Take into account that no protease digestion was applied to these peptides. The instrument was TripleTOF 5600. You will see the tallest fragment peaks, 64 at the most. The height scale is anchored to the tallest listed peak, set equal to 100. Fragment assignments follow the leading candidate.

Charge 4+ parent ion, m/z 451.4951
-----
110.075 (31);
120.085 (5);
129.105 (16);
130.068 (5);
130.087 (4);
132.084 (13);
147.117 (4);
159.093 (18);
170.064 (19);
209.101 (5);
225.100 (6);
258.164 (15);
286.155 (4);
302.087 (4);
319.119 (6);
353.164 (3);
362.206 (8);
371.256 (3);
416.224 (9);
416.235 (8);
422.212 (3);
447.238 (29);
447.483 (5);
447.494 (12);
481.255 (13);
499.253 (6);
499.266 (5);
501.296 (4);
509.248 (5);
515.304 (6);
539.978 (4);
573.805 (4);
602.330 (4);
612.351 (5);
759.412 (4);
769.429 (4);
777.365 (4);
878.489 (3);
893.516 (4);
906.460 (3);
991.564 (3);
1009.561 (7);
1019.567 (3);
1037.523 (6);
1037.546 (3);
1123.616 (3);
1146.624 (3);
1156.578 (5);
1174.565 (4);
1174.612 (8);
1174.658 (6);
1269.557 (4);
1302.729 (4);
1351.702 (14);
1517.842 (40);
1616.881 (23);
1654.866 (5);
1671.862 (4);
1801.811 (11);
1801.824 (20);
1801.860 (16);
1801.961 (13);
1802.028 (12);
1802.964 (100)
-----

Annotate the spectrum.
y1	147.117
y3	362.206
y4	499.266
y5	612.351
y8	1009.561
y10	1302.729
y12	1517.842
y12 2+	759.412
y13	1616.881
b2	286.155
b11 3+	481.255
y1-H2O	129.105
y1-NH3	130.087
y7-H2O	878.489
y8-H2O	991.564
b6-NH3	777.365
b8-NH3	1037.523
b9-NH3	1174.612
a2	258.164
precursor-NH3 4+	447.238
precursor	1802.964
int. SQH	353.164
imm H	110.075
imm W	159.093
precursor-NH3 4+ isotope	447.483
precursor-NH3 4+ isotope	447.494

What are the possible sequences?
WVSQHRLFHLHSQK (99%)

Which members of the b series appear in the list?
b2 and b11.